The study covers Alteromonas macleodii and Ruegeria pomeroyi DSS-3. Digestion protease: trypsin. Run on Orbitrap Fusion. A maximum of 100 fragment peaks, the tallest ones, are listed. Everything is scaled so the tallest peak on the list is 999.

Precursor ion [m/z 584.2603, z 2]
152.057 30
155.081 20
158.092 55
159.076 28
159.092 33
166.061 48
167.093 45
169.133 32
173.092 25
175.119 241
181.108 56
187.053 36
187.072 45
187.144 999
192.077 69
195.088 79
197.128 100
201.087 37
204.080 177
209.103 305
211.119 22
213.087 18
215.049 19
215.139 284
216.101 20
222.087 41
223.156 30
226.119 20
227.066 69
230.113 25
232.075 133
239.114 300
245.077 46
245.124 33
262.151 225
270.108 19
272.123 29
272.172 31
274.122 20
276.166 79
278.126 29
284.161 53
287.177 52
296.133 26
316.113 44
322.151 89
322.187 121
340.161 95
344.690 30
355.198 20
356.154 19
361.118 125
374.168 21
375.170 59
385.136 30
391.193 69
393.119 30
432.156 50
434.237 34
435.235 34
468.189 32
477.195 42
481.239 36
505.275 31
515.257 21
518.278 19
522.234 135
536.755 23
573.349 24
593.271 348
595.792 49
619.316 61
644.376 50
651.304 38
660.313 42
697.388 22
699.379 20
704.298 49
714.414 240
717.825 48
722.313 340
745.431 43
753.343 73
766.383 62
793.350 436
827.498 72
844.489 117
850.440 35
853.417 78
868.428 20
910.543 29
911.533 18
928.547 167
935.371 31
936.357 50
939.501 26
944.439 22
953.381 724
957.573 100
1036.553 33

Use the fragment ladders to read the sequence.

The precursor is at m/z 584.2603, its charge is 2+, and its neutral mass is 1166.506 Da.

y fragments, read from the C-terminus, starting with one water and one proton (19.018):
y1 175.119: +156.101 = R
y2 262.151: +87.032 = S
y3 391.193: +129.042 = E
y4 522.234: +131.041 = M
y5 593.271: +71.037 = A
y6 722.313: +129.042 = E
y7 793.350: +71.037 = A
y8 953.381: +160.031 = C(+57.02)
From the end of the y ladder to the whole peptide (MH+): 214.13 = perhaps L/I + T (order unknown)

For the b series, read from the N-terminus and start from a proton (1.007):
b2 215.139: +214.132 = perhaps L/I + T (order unknown)
b3 375.170: +160.031 = C(+57.02)

From these steps alone: <gap 214.132>C(+57.02)AEAMESR.

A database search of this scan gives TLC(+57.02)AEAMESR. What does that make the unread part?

214.132: TL, 214.132 by calculation
Peptide mass: 1166.506 Da (calculated).

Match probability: 0.99
Labelled peaks:
187.144	a2+
953.381	y8+
793.350	y7+
593.271	y5+
722.313	y6+
215.139	b2+
175.119	y1+
262.151	y2+
204.080	int(C(+57.02)A-CO)
522.234	y4+
232.075	int(C(+57.02)A)
361.118	int(C(+57.02)AE)
197.128	b2-H2O+
391.193	y3+
375.170	b3+
158.092	y1-NH3+
936.357	y8-NH3+
432.156	int(C(+57.02)AEA)
704.298	y6-H2O+
477.195	y8++
201.087	int(AE)
245.124	y2-NH3+
468.189	y8-H2O++
935.371	y8-H2O+
272.123	int(AEA)
173.092	int(AE-CO)
374.168	y3-NH3+
274.122	int(LC(+57.02))